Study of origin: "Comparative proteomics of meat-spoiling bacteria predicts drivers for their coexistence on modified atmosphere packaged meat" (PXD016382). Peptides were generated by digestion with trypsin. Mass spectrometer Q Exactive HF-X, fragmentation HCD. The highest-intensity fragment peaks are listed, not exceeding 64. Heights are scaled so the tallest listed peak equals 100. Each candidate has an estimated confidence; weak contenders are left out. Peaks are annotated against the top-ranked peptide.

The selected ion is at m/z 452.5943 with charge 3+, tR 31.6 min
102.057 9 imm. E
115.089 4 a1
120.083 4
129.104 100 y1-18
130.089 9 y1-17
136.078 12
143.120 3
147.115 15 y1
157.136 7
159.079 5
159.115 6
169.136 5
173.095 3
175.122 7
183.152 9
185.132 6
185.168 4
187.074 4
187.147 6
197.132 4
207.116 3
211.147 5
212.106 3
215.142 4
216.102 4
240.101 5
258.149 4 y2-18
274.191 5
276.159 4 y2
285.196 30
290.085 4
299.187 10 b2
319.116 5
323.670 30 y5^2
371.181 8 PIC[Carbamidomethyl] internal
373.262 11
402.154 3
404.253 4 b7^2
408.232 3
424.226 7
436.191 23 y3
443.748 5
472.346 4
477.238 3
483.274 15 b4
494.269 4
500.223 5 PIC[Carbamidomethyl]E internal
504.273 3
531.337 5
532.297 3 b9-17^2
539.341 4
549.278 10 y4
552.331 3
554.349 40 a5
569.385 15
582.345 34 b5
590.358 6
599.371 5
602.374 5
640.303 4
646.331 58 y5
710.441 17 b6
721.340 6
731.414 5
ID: [Carbamyl]-VRPSVKPIC[Carbamidomethyl]EK [0.85]
Modified residues: carbamylation on the N-terminus and carbamidomethylation on C9
Formula: C58H102N18O17S
Calculated mass: 1354.7391 Da
Intensity explained: 61%
Cleavages seen: 8 of 10
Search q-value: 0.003
Residues the ladder does not order: V1-R2, P3-S4